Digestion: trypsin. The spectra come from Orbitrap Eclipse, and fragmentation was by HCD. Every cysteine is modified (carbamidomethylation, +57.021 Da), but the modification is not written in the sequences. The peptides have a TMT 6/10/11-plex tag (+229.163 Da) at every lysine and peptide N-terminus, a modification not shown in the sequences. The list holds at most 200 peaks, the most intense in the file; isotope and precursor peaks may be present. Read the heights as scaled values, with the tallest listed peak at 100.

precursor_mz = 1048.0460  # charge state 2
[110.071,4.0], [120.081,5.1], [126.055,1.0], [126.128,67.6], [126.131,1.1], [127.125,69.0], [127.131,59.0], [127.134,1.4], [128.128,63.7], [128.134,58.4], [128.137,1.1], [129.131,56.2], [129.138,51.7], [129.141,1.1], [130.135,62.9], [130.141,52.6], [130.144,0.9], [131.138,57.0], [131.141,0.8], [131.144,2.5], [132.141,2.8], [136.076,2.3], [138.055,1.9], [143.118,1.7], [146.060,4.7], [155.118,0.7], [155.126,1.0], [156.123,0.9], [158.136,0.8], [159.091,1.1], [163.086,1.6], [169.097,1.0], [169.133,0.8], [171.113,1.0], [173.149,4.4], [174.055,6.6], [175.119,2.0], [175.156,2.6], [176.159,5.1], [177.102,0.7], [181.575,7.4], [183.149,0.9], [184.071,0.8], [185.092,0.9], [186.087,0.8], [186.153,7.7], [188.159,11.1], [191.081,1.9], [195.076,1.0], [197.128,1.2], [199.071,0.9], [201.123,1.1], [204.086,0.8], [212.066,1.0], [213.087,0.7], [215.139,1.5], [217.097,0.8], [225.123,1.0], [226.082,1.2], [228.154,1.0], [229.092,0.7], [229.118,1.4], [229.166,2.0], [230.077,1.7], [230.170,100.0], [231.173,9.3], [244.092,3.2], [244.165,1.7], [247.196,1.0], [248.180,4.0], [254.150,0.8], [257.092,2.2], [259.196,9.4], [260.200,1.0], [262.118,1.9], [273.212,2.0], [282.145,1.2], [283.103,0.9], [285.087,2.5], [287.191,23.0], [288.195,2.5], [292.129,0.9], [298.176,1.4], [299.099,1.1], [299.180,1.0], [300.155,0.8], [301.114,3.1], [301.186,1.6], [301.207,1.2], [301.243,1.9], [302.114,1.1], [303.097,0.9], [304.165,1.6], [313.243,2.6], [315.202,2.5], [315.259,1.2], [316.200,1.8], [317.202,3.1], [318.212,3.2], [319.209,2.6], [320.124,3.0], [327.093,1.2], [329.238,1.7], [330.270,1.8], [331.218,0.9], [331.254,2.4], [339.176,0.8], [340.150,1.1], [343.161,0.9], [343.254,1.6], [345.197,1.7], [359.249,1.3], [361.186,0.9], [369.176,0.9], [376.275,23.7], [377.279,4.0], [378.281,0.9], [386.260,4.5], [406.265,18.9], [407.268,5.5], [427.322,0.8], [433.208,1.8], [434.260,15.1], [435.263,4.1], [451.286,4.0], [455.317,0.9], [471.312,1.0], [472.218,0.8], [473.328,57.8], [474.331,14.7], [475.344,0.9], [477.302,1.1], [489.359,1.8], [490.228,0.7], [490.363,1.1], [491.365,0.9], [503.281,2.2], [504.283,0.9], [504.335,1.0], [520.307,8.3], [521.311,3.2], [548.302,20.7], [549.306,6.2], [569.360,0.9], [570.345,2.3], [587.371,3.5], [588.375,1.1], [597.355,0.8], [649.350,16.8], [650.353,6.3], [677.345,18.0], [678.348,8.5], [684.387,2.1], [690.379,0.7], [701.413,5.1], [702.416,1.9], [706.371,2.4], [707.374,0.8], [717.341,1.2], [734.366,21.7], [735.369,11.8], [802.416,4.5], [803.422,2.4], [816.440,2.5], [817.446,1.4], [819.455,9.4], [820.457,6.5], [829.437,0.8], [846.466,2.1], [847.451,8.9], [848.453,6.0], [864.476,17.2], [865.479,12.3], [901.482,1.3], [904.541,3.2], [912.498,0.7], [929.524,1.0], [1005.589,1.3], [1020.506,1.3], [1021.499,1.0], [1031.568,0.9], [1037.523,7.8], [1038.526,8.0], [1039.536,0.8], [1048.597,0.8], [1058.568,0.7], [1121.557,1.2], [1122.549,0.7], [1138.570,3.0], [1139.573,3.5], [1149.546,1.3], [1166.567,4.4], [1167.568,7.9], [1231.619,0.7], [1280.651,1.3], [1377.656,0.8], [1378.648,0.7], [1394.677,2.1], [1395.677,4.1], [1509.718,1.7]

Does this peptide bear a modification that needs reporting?
Yes, the peptide is modified: oxidation to kynurenine on W7.

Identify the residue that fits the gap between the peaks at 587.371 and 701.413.
Gap: 114.042 | Match: asparagine (N) | Residue mass: 114.043

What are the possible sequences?
GFNEGLW(+3.99)EIDNNPK
ID confidence: fairly high

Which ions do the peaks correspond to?
cleaved tag: 230.170
reporter ion: 127.125
reporter ion: 126.128
reporter ion: 128.128
reporter ion: 130.135
reporter ion: 127.131
reporter ion: 128.134
y2: 473.328
reporter ion: 131.138
reporter ion: 129.131
reporter ion: 130.141
reporter ion: 129.138
y1: 376.275
b1: 287.191
b5: 734.366
b3: 548.302
a2: 406.265
b4: 677.345
a4: 649.350
b2: 434.260
y2 M+1: 474.331
b5 M+1: 735.369
a1: 259.196
a6: 819.455
cleaved tag M+1: 231.173
b6: 847.451
b4 M+1: 678.348
a3: 520.307
b7 M+1: 1038.526
b7: 1037.523
a6 M+1: 820.457
a4 M+1: 650.353
b3 M+1: 549.306
b6 M+1: 848.453
a2 M+1: 407.268
y4: 701.413
immonium F: 120.081
b8: 1166.567
b2 M+1: 435.263
y1 M+1: 377.279
a8 M+1: 1139.573
y3: 587.371
internal NE: 244.092
a3 M+1: 521.311
internal NEG: 301.114
internal W(+3.99)E: 320.124
a8: 1138.570
reporter ion M+1: 132.141
y5: 816.440
b1 M+1: 288.195
reporter ion: 131.144
a5: 706.371
y3-NH3: 570.345
y4-NH3: 684.387
b10: 1394.677
y4 M+1: 702.416
internal FN: 262.118
internal LW(+3.99)E: 433.208
internal GL-CO: 143.118
internal DN: 230.077
internal LW(+3.99): 304.165
internal ID: 229.118
y5 M+1: 817.446
reporter ion: 127.134
y1-NH3: 359.249
b7-NH3: 1020.506
b8-NH3: 1149.546
internal EGL-H2O: 282.145
b5-NH3: 717.341
internal NE-H2O: 226.082
internal W(+3.99)E-H2O: 302.114
y3 M+1: 588.375
internal ID-CO: 201.123
reporter ion: 128.137
reporter ion: 126.131
reporter ion: 129.141
immonium W: 159.091
a1 M+1: 260.200
internal GL: 171.113
y6: 929.524
y2-H2O: 455.317
reporter ion: 130.144
internal W(+3.99)E-CO: 292.129
internal IDN: 343.161
internal GLW(+3.99): 361.186
y1 M+2: 378.281
y3-H2O: 569.360
internal NEG-H2O: 283.103
reporter ion: 131.141
a5 M+1: 707.374
b7 M+2: 1039.536
internal EGL: 300.155
b6-H2O: 829.437
b10-NH3: 1377.656
internal EGLW(+3.99): 490.228
y7: 1058.568
y6-NH3: 912.498
internal NN: 229.092
y8-NH3: 1231.619
b10-NH3 M+1: 1378.648

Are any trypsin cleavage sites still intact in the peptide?
None.

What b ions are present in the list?
b1, b2, b3, b4, b5, b6, b7, b8 and b10.

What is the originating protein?
PC4 and SFRS1-interacting protein (Psip1, Q99JF8), residues 76 to 89.

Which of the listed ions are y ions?
y1, y2, y3, y4, y5, y6 and y7.